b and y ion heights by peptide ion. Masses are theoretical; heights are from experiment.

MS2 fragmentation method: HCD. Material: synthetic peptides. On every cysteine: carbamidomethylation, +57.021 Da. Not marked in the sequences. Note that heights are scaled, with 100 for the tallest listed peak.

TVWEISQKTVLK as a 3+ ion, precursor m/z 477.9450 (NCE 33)
147.113  98 <y(1)>
201.123  91 <b(2)>
260.197  46 <y(2)>
359.265  16 <y(3)>
402.253  12 <y(7) 2+>
458.795  32 <y(8) 2+>
460.313  25 <y(4)>
523.316  18 <y(9) 2+>
588.408  24 <y(5)>
616.356  70 <y(10) 2+>
716.466  17 <y(6)>
803.499  100 <y(7)>
916.583  95 <y(8)>
972.515  10 <b(8)>
1045.625  37 <y(9)>

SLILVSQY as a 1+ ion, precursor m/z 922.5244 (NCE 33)
182.081  1 <y(1)>
201.123  27 <b(2)>
310.140  5 <y(2)>
314.207  100 <b(3)>
397.172  7 <y(3)>
427.292  40 <b(4)>
496.240  2 <y(4)>
526.360  9 <b(5)>
609.324  2 <y(5)>
613.392  2 <b(6)>

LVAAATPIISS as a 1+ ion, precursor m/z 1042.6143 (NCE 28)
193.082  1 <y(2)>
213.160  5 <b(2)>
284.197  11 <b(3)>
306.166  13 <y(3)>
355.234  16 <b(4)>
419.250  1 <y(4)>
426.271  20 <b(5)>
516.303  100 <y(5)>
527.319  34 <b(6)>
617.350  15 <y(6)>
624.372  6 <b(7)>
737.456  10 <b(8)>
850.540  5 <b(9)>
937.572  2 <b(10)>

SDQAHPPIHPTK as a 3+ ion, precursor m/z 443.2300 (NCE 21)
147.113  7 <y(1)>
203.066  58 <b(2)>
241.640  4 <y(4) 2+>
248.160  3 <y(2)>
331.125  8 <b(3)>
345.213  26 <y(3)>
395.235  57 <y(7) 2+>
402.162  6 <b(4)>
463.764  27 <y(8) 2+>
482.272  4 <y(4)>
492.238  10 <b(9) 2+>
499.283  38 <y(9) 2+>
539.221  18 <b(5)>
563.312  100 <y(10) 2+>
591.289  3 <b(11) 2+>
620.825  59 <y(11) 2+>
692.409  5 <y(6)>
789.462  32 <y(7)>
846.410  7 <b(8)>

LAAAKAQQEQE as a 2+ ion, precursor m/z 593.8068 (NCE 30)
148.060  21 <y(1)>
185.128  100 <b(2)>
256.166  32 <b(3)>
276.119  30 <y(2)>
327.203  14 <b(4)>
391.730  5 <b(8) 2+>
405.162  5 <y(3)>
455.298  6 <b(5)>
456.251  15 <b(9) 2+>
501.746  4 <y(9) 2+>
520.280  6 <b(10) 2+>
526.335  14 <b(6)>
533.220  8 <y(4)>
654.393  22 <b(7)>
661.279  3 <y(5)>
732.316  4 <y(6)>
782.452  20 <b(8)>
860.411  18 <y(7)>
911.495  39 <b(9)>
931.448  19 <y(8)>
1002.485  57 <y(9)>
1073.522  18 <y(10)>

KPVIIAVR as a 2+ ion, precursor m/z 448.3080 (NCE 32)
175.119  14 <y(1)>
226.155  8 <b(2)>
274.187  2 <y(2)>
325.223  4 <b(3)>
345.224  8 <y(3)>
384.261  20 <y(7) 2+>
438.307  3 <b(4)>
458.309  23 <y(4)>
571.393  53 <y(5)>
622.429  1 <b(6)>
670.461  40 <y(6)>
767.514  100 <y(7)>

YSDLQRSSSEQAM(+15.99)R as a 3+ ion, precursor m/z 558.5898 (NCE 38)
175.119  79 <y(1)>
251.103  47 <b(2)>
322.154  11 <y(2)>
366.130  37 <b(3)>
393.191  26 <y(3)>
521.250  32 <y(4)>
534.249  16 <y(9) 2+>
598.278  26 <y(10) 2+>
650.293  11 <y(5)>
654.820  63 <y(11) 2+>
712.333  68 <y(12) 2+>
737.325  11 <y(6)>
755.849  100 <y(13) 2+>
824.357  5 <y(7)>
911.389  11 <y(8)>

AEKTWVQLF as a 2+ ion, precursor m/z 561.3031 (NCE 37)
166.086  100 <y(1)>
201.087  13 <b(2)>
279.170  28 <y(2)>
329.182  7 <b(3)>
422.222  3 <b(7) 2+>
430.230  13 <b(4)>
616.309  21 <b(5)>
715.377  28 <b(6)>
843.436  11 <b(7)>
921.519  3 <y(7)>

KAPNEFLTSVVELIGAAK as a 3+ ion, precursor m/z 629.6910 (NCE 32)
147.113  6 <y(1)>
200.139  6 <b(2)>
218.150  12 <y(2)>
270.642  3 <b(5) 2+>
289.187  11 <y(3)>
344.177  8 <b(6) 2+>
346.208  50 <y(4)>
400.719  9 <b(7) 2+>
451.243  6 <b(8) 2+>
459.293  40 <y(5)>
494.759  3 <b(9) 2+>
540.278  21 <b(5)>
544.293  2 <b(10) 2+>
572.377  48 <y(6)>
593.827  2 <b(11) 2+>
658.348  2 <b(12) 2+>
687.346  36 <b(6)>
701.419  87 <y(7)>
714.890  1 <b(13) 2+>
800.488  100 <y(8)>
835.462  1 <b(16) 2+>
899.556  17 <y(9)>
901.478  9 <b(8)>
986.588  20 <y(10)>
988.510  26 <b(9)>
1087.578  28 <b(10)>
1186.647  3 <b(11)>
1315.689  4 <b(12)>

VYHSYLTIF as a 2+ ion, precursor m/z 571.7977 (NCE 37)
166.086  100 <y(1)>
279.170  18 <y(2)>
382.192  5 <b(6) 2+>
400.198  47 <b(3)>
440.732  7 <y(7) 2+>
487.230  27 <b(4)>
650.293  21 <b(5)>
763.377  19 <b(6)>
864.425  10 <b(7)>
880.456  23 <y(7)>

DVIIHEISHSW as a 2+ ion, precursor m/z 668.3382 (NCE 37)
205.097  40 <y(1)>
215.103  100 <b(2)>
292.129  38 <y(2)>
328.187  50 <b(3)>
429.188  21 <y(3)>
441.271  6 <b(4)>
448.206  19 <y(7) 2+>
504.749  5 <y(8) 2+>
516.220  19 <y(4)>
522.777  2 <b(9) 2+>
566.293  4 <b(10) 2+>
578.330  18 <b(5)>
629.304  16 <y(5)>
707.372  28 <b(6)>
758.347  16 <y(6)>
820.456  15 <b(7)>
895.406  32 <y(7)>
907.488  18 <b(8)>
1008.490  12 <y(8)>
1121.574  3 <y(9)>

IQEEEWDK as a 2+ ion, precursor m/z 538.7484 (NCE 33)
147.113  74 <y(1)>
242.150  42 <b(2)>
262.140  27 <y(2)>
371.193  3 <b(3)>
448.219  37 <y(3)>
482.206  3 <y(7) 2+>
577.262  22 <y(4)>
706.304  28 <y(5)>
835.347  100 <y(6)>
963.405  33 <y(7)>